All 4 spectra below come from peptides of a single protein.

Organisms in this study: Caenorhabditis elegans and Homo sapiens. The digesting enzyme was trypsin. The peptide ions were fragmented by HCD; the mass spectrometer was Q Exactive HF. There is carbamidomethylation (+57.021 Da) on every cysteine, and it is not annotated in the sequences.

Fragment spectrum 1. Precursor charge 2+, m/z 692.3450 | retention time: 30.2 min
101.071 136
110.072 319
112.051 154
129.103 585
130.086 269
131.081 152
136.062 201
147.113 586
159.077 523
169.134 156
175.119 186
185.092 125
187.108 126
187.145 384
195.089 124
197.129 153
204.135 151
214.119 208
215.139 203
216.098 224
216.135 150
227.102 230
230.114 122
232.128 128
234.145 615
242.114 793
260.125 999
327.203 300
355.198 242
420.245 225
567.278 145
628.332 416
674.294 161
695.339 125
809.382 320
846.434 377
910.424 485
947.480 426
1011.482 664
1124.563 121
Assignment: TGTLTTNQM[Oxidation]SVSK - 0.99
Ions assigned:
101.071,Q immonium
129.103,y1-H2O
130.086,y1-NH3
131.081,a2
147.113,y1
159.077,b2
187.108,int(SV)
187.145,int(TL-CO)
197.129,int(TL-H2O)
215.139,int(TL)
216.098,int(TN)
216.135,y2-H2O
232.128,a3
234.145,y2
242.114,b3-H2O
260.125,b3
355.198,b4-H2O
420.245,y4
567.278,y5
695.339,y6
809.382,y7
846.434,y8-CH4SO
910.424,y8
947.480,y9-CH4SO
1011.482,y9
1124.563,y10

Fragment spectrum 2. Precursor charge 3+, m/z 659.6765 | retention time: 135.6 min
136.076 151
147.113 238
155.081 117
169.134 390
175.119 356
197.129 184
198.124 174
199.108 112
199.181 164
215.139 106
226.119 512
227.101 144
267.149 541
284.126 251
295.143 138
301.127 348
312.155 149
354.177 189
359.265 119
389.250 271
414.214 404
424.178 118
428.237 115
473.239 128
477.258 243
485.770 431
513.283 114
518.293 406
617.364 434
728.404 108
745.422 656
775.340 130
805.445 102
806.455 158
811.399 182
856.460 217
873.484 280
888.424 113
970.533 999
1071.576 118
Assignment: FFGTGPEGLTPQQVETLR - 0.99
Ions assigned:
155.081,int(GP)
175.119,y1
197.129,int(LT-H2O)
198.124,int(PQ-CO)
199.108,int(TP)
215.139,int(LT)
226.119,int(PQ)
227.101,int(PE)
267.149,a2
284.126,int(GPE)
295.143,b2
354.177,int(PQQ)
389.250,y3
428.237,y7-H2O^2+
477.258,y8-NH3^2+
485.770,y8^2+
518.293,y4
617.364,y5
745.422,y6
775.340,b8-H2O
856.460,y7-NH3
873.484,y7
888.424,b9-H2O
970.533,y8
1071.576,y9

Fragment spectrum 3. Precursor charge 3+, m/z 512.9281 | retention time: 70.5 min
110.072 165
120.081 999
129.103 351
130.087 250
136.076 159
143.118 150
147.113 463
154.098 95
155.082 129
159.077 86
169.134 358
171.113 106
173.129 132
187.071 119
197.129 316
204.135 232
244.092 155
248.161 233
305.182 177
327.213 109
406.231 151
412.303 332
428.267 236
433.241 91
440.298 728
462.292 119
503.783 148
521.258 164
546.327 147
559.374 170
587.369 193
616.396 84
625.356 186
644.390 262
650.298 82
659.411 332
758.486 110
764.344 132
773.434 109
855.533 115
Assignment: RIGLFGENEDTTGK - 0.99
Ions assigned:
120.081,F immonium
129.103,y1-H2O
130.087,y1-NH3
143.118,int(IG-CO)
147.113,y1
159.077,int(TG)
171.113,int(IG)
187.071,int(GE)
204.135,y2
244.092,int(EN)
305.182,y3
327.213,b3
406.231,y4
412.303,a4
440.298,b4
521.258,y5
559.374,a5
587.369,b5
616.396,a6
644.390,b6
650.298,y6
764.344,y7
773.434,b7

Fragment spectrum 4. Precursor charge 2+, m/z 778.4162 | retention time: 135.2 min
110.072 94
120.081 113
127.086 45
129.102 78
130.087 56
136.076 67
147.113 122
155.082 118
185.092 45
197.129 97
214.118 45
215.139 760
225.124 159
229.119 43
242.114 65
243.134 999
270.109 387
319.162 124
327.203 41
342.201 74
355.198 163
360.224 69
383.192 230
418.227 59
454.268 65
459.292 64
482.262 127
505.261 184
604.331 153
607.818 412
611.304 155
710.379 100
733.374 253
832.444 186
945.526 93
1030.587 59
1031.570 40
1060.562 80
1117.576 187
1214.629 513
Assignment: ELVPGDLVEVSVGDK - 0.99
Ions assigned:
127.086,int(PG-CO)
129.102,y1-H2O
130.087,y1-NH3
147.113,y1
155.082,int(PG)
197.129,int(VP)
215.139,a2
225.124,b2-H2O
229.119,int(DL)
243.134,b2
270.109,int(PGD)
319.162,y3
342.201,b3
383.192,int(PGDL)
418.227,y4
482.262,int(PGDLV)
505.261,y5
604.331,y6
607.818,y12^2+
611.304,b6
733.374,y7
832.444,y8
945.526,y9
1060.562,y10
1117.576,y11
1214.629,y12

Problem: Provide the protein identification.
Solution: Calcium-transporting ATPase (sca-1, G5EEK8, Caenorhabditis elegans).

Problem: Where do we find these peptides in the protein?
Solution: FFGTGPEGLTPQQVETLR (15-32), ELVPGDLVEVSVGDK (146-160), TGTLTTNQMSVSK (355-367), RIGLFGENEDTTGK (639-652).

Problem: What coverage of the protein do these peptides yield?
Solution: The protein has 1059 residues and they cover 60 of them (6%).